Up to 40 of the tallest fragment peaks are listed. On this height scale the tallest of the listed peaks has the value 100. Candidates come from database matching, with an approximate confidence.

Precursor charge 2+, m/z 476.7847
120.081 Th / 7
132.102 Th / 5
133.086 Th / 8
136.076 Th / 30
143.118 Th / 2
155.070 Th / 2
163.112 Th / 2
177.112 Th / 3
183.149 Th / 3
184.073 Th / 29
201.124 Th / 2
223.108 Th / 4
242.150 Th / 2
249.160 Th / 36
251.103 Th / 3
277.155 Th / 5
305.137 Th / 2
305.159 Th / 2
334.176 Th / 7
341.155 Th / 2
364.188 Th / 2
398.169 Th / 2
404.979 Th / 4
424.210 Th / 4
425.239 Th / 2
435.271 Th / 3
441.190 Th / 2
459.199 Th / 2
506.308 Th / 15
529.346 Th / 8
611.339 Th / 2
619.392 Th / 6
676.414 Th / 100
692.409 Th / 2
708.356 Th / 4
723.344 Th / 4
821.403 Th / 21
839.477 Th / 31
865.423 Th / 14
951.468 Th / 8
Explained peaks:
435.271	y3 +LRF
506.308	y4 +A
619.392	y5 +L
676.414	y6 +G
839.477	y7 +Y
277.155	b2 +LY
334.176	b3 +G
305.159	y2-NH3
249.160	a2
242.150	int(GLA)
120.081	immonium F
136.076	immonium Y
Hits:
1. LYGLALRF [firm]
Modifications: none; Calculated mass: 951.5542 Da; Share of listed intensity explained: 62%; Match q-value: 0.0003; Organism: Homo sapiens; Measured neutral mass: 951.555 Da

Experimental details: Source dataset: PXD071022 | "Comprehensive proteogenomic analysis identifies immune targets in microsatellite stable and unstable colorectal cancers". Sample from Homo sapiens. Recorded for this sample: material: primary tumor tissue (large intestine); clinical group: colorectal adenocarcinoma; extract: HLA class I peptides (W6/32 immunoprecipitation). These are peptides measured without any protease digest. Instrument | Orbitrap Ascend.